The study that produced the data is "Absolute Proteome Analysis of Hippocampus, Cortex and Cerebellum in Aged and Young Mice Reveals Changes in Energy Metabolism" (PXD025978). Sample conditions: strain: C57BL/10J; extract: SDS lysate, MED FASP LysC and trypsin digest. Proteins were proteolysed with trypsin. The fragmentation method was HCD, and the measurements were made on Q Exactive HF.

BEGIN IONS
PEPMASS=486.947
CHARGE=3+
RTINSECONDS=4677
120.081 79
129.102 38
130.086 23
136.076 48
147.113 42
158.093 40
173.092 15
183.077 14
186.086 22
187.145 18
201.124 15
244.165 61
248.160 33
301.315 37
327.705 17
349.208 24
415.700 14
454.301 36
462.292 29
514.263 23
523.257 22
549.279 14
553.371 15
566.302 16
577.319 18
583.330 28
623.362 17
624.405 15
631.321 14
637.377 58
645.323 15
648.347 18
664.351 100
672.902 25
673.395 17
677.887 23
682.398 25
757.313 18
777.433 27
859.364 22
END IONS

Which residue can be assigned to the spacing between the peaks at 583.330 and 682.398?
Delta = 99.068; match: valine (V) (residue mass 99.068).

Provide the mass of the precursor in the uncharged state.
Evaluating 3 × (m/z − 1.00728) gives 1457.819 Da.

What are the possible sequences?
NALRQVLSDLTTK
Probability: 99%
Close rivals: none in contention

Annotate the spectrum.
664.351 (y6); 637.377 (y11++); 147.113 (y1); 158.093 (a2); 129.102 (y1-H2O); 248.160 (y2); 462.292 (y4); 583.330 (b5); 777.433 (y7); 682.398 (b6); 349.208 (y3); 130.086 (y1-NH3); 186.086 (b2); 648.347 (b12-NH3++); 577.319 (y5); 566.302 (b5-NH3); 201.124 (int. LS)

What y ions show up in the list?
y1, y2, y3, y4, y5, y6, y7 and y11.

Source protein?
Ufm1-specific protease 2 (Ufsp2, Q99K23), residues 27 to 39.

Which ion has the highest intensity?
The m/z 664.351 peak is y6, meaning the last 6 residues (SDLTTK), charge 1+.